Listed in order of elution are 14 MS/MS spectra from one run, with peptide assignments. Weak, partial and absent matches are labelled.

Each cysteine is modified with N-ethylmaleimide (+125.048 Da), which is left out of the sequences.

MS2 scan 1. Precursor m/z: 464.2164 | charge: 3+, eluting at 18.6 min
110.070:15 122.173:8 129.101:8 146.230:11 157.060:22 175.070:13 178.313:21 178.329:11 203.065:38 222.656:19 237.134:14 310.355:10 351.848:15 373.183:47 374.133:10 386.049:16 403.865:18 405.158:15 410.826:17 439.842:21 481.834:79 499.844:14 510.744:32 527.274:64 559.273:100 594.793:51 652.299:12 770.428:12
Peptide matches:
  SDAPAQM[Oxidation]DDLRR [probable]
Measured neutral mass: 1389.627 Da; Order taken from the database: A5-D9, L10-R12
Peak assignments: a2+ (175.070) | b2+ (203.065) | y3++ (222.656) | y9+++ (373.183) | y8++ (510.744) | y9-CH4SO++ (527.274) | y9++ (559.273) | y10++ (594.793) | y11++ (652.299)

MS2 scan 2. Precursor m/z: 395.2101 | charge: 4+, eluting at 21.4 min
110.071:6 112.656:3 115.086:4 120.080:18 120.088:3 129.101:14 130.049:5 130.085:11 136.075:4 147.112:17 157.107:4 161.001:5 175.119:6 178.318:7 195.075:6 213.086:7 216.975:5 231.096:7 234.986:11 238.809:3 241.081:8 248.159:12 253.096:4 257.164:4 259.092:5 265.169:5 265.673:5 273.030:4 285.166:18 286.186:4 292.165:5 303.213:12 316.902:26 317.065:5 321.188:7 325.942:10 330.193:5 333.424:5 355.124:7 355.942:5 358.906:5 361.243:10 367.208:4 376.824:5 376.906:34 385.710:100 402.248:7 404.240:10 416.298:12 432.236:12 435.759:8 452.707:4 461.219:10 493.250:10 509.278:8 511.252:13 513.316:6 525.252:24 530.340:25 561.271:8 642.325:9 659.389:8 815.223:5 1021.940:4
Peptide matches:
  RQFEM[Oxidation]GRQPALTK [secure]
Measured neutral mass: 1576.811 Da; Order taken from the database: R1-Q2, G6-R7, P9-A10
Peak assignments: immonium F (120.080) | y1-H2O+ (129.101) | y1-NH3+ (130.085) | y1+ (147.112) | y2+ (248.159) | y5++ (265.169) | b2+ (285.166) | y3+ (361.243) | a3+ (404.240) | b3+ (432.236) | y8++ (435.759) | b7-NH3++ (452.707) | b7++ (461.219) | y9++ (509.278) | b8++ (525.252) | b4+ (561.271)

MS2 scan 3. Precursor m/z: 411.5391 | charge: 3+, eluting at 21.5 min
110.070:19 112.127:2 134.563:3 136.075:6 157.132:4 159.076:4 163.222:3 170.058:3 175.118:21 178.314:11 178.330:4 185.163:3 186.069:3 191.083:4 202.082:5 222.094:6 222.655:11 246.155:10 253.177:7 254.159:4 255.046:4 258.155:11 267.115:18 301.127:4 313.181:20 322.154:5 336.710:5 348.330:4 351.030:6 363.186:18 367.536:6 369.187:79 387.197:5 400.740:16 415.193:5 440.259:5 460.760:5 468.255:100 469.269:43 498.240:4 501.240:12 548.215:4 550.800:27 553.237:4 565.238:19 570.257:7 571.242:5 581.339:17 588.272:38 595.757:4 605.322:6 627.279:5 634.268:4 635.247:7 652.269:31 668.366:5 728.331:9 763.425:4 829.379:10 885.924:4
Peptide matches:
  RPDVLSNEM[Oxidation]R [secure]
Measured neutral mass: 1231.595 Da; Order taken from the database: R1-P2, N7-E8
Peak assignments: y1+ (175.118) | SN internal (202.082) | b2+ (254.159) | y2-CH4SO+ (258.155) | y2+ (322.154) | b3+ (369.187) | y3-CH4SO+ (387.197) | a4+ (440.259) | b4+ (468.255) | y4-CH4SO+ (501.240) | y4-NH3+ (548.215) | y4+ (565.238) | b5+ (581.339) | y5-CH4SO+ (588.272) | y5-NH3+ (635.247) | y5+ (652.269) | b6+ (668.366)
Probable second peptide in the scan: MSAITTEHDAR, 3+, precursor 411.20. Ions: y2+ (246.155) | y4+ (498.240) | y5+ (627.279) | y6+ (728.331) | y7+ (829.379)

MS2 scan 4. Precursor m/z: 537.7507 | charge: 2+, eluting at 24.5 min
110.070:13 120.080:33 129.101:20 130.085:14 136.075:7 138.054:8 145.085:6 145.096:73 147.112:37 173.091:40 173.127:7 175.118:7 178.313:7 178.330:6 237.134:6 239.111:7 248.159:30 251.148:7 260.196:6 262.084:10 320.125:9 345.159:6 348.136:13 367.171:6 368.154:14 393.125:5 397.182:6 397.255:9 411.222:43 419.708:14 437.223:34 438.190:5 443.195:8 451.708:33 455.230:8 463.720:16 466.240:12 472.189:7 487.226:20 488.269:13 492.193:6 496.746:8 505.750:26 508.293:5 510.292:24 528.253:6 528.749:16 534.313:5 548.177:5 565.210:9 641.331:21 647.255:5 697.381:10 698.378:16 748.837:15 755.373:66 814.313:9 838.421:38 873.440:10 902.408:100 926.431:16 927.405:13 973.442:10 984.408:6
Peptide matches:
  TAM[Oxidation]NMVYTK [secure]
Measured neutral mass: 1073.487 Da; Order taken from the database: none
Peak assignments: y1-H2O+ (129.101) | y1-NH3+ (130.085) | immonium Y (136.075) | a2+ (145.096) | y1+ (147.112) | b2+ (173.091) | y2+ (248.159) | M[Oxidation]N internal (262.084) | b3+ (320.125) | NMV internal (345.159) | M[Oxidation]NM internal (393.125) | y3+ (411.222) | y7-CH4SO++ (419.708) | y7-NH3++ (443.195) | y7++ (451.708) | y8-CH4SO++ (455.230) | y8++ (487.226) | M[Oxidation]NMV internal (492.193) | precursor-CH4SO++ (505.750) | y4+ (510.292) | precursor-H2O++ (528.749) | b5-NH3+ (548.177) | b5+ (565.210) | y5+ (641.331) | b6-NH3+ (647.255) | y6+ (755.373) | y7+ (902.408) | y8+ (973.442)

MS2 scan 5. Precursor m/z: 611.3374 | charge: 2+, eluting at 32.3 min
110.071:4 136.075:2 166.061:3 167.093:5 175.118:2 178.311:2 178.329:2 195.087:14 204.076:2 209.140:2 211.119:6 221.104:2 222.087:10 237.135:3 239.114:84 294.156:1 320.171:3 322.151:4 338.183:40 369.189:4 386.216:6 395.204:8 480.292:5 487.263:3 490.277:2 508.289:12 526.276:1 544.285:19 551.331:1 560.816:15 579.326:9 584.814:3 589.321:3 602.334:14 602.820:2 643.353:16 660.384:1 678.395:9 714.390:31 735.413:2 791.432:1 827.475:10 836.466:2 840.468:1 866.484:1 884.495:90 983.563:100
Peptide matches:
  THVGLAVGTPNR [secure]
Measured neutral mass: 1220.660 Da; Order taken from the database: P10-N11
Peak assignments: immonium H (110.071) | y1+ (175.118) | HV-CO internal (209.140) | a2+ (211.119) | b2-H2O+ (221.104) | HV internal (237.135) | b2+ (239.114) | HVG internal (294.156) | b3-H2O+ (320.171) | b3+ (338.183) | y3-NH3+ (369.189) | y3+ (386.216) | b4+ (395.204) | a5+ (480.292) | y4+ (487.263) | b5-H2O+ (490.277) | b5+ (508.289) | y5-H2O+ (526.276) | y5+ (544.285) | a6+ (551.331) | y11++ (560.816) | b6+ (579.326) | precursor-H2O++ (602.334) | precursor-NH3++ (602.820) | y6+ (643.353) | b7-H2O+ (660.384) | b7+ (678.395) | y7+ (714.390) | b8+ (735.413) | y8+ (827.475) | b9+ (836.466) | y9-H2O+ (866.484) | y9+ (884.495) | y10+ (983.563)

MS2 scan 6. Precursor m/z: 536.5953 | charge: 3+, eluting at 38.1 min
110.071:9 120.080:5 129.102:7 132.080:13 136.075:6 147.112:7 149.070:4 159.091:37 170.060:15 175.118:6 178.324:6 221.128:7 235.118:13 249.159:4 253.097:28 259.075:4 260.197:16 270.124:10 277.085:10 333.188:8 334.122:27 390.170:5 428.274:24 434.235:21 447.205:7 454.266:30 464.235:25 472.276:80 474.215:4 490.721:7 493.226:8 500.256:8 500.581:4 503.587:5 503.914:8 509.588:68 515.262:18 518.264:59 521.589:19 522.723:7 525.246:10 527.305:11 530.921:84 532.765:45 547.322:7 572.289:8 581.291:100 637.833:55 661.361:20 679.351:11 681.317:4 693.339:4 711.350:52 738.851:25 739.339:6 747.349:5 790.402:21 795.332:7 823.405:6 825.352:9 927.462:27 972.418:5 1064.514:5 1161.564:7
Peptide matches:
  WM[Oxidation]IPHHENLTGTR [secure]
Measured neutral mass: 1606.764 Da; Order taken from the database: G11-T12
Peak assignments: immonium H (110.071) | immonium W (159.091) | y1+ (175.118) | PH internal (235.118) | b2-CH4SO+ (270.124) | y3+ (333.188) | b2+ (334.122) | y4+ (434.235) | b3+ (447.205) | y8++ (464.235) | b7++ (474.215) | precursor-CH4SO+++ (515.262) | b8-NH3++ (522.723) | precursor-NH3+++ (530.921) | y9++ (532.765) | y5+ (547.322) | y10-H2O++ (572.289) | y10++ (581.291) | y11++ (637.833) | y6+ (661.361) | y12-CH4SO++ (679.351) | b5+ (681.317) | y12++ (711.350) | y7+ (790.402) | y8+ (927.462) | y9+ (1064.514) | y10+ (1161.564)

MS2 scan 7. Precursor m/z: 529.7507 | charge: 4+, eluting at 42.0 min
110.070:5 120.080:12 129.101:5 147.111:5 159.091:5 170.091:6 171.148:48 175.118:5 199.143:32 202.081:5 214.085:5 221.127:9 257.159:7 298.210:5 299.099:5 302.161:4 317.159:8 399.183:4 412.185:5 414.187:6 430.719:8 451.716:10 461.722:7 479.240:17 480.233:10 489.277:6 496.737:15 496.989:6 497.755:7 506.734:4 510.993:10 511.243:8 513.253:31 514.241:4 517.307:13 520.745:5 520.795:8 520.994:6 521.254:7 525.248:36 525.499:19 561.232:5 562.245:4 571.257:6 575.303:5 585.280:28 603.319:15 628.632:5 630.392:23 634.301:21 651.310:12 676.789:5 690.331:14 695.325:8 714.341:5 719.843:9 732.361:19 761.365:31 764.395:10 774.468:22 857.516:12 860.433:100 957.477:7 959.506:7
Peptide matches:
  GGTFTDVHASWPQENGERK [secure]
Measured neutral mass: 2114.974 Da; Order taken from the database: G1-T3, T5-D6, A9-W11, G16-R18
Peak assignments: immonium H (110.070) | immonium F (120.080) | y1-H2O+ (129.101) | y1+ (147.111) | immonium W (159.091) | y5++ (302.161) | b8-H2O++ (399.183) | y7++ (430.719) | y8++ (479.240) | y12+++ (480.233) | y4+ (489.277) | y13+++ (513.253) | precursor-H2O++++ (525.248) | precursor-NH3++++ (525.499) | b6-H2O+ (561.232) | b11-H2O++ (571.257) | y15+++ (585.280) | y5+ (603.319) | y16+++ (634.301) | y11++ (651.310) | y12++ (719.843) | y6+ (732.361) | y8+ (957.477)

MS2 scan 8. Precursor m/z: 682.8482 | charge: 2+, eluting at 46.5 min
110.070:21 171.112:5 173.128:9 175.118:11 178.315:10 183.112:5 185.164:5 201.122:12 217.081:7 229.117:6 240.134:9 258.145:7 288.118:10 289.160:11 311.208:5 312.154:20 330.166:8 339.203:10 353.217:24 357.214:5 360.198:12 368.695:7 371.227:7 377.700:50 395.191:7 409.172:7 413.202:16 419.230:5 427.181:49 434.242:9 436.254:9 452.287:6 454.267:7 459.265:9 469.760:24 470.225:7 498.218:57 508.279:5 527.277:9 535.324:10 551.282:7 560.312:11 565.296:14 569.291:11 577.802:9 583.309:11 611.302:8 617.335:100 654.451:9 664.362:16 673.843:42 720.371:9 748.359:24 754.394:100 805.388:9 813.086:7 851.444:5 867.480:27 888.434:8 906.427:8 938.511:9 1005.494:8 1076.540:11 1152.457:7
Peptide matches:
  [Gln->pyro-Glu]-QVTDALHGTVAGGR [secure]
Measured neutral mass: 1363.682 Da; Order taken from the database: Q1-V2
Peak assignments: immonium H (110.070) | VA internal (171.112) | VT-CO internal (173.128) | y1+ (175.118) | a2+ (183.112) | VT internal (201.122) | TD internal (217.081) | GTV-H2O internal (240.134) | GTV internal (258.145) | TDA internal (288.118) | y3+ (289.160) | b3+ (312.154) | y4+ (360.198) | y8-H2O++ (368.695) | y8++ (377.700) | b4-H2O+ (409.172) | b4+ (427.181) | y9++ (434.242) | y5+ (459.265) | y10++ (469.760) | a5+ (470.225) | b5+ (498.218) | y11++ (527.277) | y6+ (560.312) | y12-NH3++ (569.291) | y12++ (577.802) | a6+ (583.309) | b6+ (611.302) | y7+ (617.335) | precursor-H2O++ (673.843) | b7+ (748.359) | y8+ (754.394) | b8+ (805.388) | y9+ (867.480) | b9+ (906.427) | y10+ (938.511) | b10+ (1005.494) | b11+ (1076.540)

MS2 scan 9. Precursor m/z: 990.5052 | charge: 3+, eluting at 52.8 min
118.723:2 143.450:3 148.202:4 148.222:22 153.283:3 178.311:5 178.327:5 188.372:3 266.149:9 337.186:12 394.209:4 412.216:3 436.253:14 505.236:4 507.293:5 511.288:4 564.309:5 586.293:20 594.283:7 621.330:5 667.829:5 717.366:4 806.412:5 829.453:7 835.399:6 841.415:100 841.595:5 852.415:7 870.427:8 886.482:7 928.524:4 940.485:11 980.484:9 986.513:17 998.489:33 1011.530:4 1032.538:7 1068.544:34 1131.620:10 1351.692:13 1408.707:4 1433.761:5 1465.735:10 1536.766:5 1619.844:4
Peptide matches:
  QPAATAASTAQPPAAVAGGPSVGAVPGTPGQER [probable]
Measured neutral mass: 2968.494 Da; Order taken from the database: Q1-A10, P12-V16, P20-V22, P26-T28, P29-R33
Peak assignments: PPA internal (266.149) | PPAA internal (337.186) | AQPP internal (394.209) | PAATA internal (412.216) | PPAAV internal (436.253) | PPAAVA internal (507.293) | PSVGAV internal (511.288) | y5+ (586.293) | b7-NH3+ (594.283) | y14-NH3++ (667.829) | y8+ (841.415) | b10-H2O+ (852.415) | b10+ (870.427) | y9+ (940.485) | b11-H2O+ (980.484) | y22++ (986.513) | b11+ (998.489) | y10+ (1011.530) | y11+ (1068.544) | y14+ (1351.692) | y15+ (1408.707) | y16+ (1465.735) | y17+ (1536.766)

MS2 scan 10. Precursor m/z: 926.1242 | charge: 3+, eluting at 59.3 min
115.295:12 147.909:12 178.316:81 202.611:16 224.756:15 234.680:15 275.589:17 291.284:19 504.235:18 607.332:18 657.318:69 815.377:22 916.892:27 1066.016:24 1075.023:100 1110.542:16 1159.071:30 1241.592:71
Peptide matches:
  STSALPAPPVPSSQSQPSLEASPPDSNK [uncertain]
Measured neutral mass: 2775.351 Da
Peak assignments: y6+ (657.318) | y8+ (815.377) | y21-H2O++ (1066.016) | y21++ (1075.023) | y22++ (1110.542) | y23++ (1159.071) | y12+ (1241.592)

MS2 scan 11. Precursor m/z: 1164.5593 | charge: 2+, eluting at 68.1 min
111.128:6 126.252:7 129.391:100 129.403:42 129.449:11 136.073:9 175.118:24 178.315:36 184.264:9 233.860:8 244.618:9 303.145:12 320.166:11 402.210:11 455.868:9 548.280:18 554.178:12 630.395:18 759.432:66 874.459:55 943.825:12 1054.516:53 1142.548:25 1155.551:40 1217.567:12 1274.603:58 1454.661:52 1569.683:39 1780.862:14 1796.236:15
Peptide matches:
  YRVETLYEGPMDDESAIAIR [probable]
Measured neutral mass: 2327.104 Da; Order taken from the database: Y1-R2, V3-E4, T5-E8, P10-D12, S15-I19
Peak assignments: immonium Y (136.073) | y1+ (175.118) | b2-NH3+ (303.145) | b2+ (320.166) | b3-NH3+ (402.210) | b4+ (548.280) | y6+ (630.395) | y7+ (759.432) | y8+ (874.459) | b8+ (1054.516) | precursor-H2O++ (1155.551) | y11+ (1217.567) | y12+ (1274.603) | b12+ (1454.661) | b13+ (1569.683) | y16+ (1780.862)

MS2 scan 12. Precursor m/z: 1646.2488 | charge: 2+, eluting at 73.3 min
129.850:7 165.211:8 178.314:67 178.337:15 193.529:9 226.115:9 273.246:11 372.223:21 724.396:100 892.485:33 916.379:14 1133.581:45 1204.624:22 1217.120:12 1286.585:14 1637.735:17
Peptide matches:
  WSDSPITEADLAAYDYSSDAPGSPAPPGTPQK [uncertain]
Measured neutral mass: 3290.483 Da
Peak assignments: y3+ (372.223) | y7+ (724.396) | y9+ (892.485) | y12+ (1133.581) | y13+ (1204.624) | b12+ (1286.585) | precursor-NH3++ (1637.735)

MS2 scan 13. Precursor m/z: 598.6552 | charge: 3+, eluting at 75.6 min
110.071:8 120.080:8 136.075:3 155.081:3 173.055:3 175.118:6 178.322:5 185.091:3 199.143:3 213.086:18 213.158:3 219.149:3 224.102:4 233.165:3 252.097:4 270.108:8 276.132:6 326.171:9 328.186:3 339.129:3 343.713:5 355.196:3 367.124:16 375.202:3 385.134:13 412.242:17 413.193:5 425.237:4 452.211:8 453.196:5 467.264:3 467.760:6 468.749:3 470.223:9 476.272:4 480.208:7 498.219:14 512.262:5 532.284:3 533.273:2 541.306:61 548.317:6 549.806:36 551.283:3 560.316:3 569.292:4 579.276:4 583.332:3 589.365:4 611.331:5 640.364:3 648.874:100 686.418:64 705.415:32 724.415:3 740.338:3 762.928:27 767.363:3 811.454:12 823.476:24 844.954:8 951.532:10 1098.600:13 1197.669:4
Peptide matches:
  DGPDLVVFQHPSTLLR [secure]
Measured neutral mass: 1792.944 Da; Order taken from the database: S12-L15
Peak assignments: immonium H (110.071) | immonium F (120.080) | GP internal (155.081) | b2+ (173.055) | y1+ (175.118) | PS internal (185.091) | VV internal (199.143) | PD internal (213.086) | LV internal (213.158) | b3-H2O+ (252.097) | b3+ (270.108) | FQ internal (276.132) | PDL internal (326.171) | DLV internal (328.186) | y6++ (343.713) | b4-H2O+ (367.124) | VFQ internal (375.202) | b4+ (385.134) | y7++ (412.242) | FQH internal (413.193) | PDLV internal (425.237) | y8-H2O++ (467.264) | y8-NH3++ (467.760) | a5+ (470.223) | y8++ (476.272) | b5-H2O+ (480.208) | b5+ (498.219) | VFQH internal (512.262) | y14+++ (541.306) | y9++ (549.806) | y15+++ (560.316) | b6-H2O+ (579.276) | y5+ (589.365) | y11-NH3++ (640.364) | y11++ (648.874) | y6+ (686.418) | y12++ (705.415) | y13++ (762.928) | y14++ (811.454) | y7+ (823.476) | y8+ (951.532) | y9+ (1098.600) | y10+ (1197.669)

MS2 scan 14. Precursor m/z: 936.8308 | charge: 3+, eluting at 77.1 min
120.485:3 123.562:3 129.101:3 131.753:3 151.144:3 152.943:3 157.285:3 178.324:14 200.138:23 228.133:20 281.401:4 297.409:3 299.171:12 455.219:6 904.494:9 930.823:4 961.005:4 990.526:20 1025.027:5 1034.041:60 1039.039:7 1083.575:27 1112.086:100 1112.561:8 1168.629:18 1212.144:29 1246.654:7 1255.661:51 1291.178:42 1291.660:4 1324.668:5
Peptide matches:
  NLASSLGVSGDLGTLVHDQSIRDNVLK [probable]
Measured neutral mass: 2807.471 Da; Order taken from the database: N1-L2, G10-D11, L12-K27
Peak assignments: y1-H2O+ (129.101) | a2+ (200.138) | b2+ (228.133) | b3+ (299.171) | b5-H2O+ (455.219) | y16++ (904.494) | precursor-H2O+++ (930.823) | y18++ (990.526) | y19-H2O++ (1025.027) | y19++ (1034.041) | y20++ (1083.575) | y21++ (1112.086) | y22++ (1168.629) | y23++ (1212.144) | y24-H2O++ (1246.654) | y24++ (1255.661) | y25++ (1291.178)

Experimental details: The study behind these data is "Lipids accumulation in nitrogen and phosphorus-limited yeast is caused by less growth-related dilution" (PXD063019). Species in the dataset: Yarrowia lipolytica and Rhodotorula toruloides. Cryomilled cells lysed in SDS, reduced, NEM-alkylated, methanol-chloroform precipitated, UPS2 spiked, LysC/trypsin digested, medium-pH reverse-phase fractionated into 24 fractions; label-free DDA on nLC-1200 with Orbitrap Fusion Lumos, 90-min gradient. Experimental condition: strain: IFO0880; material: cells; method: label-free data-dependent acquisition, Orbitrap Fusion Lumos. Proteolysis: trypsin. Fragmentation technique: HCD.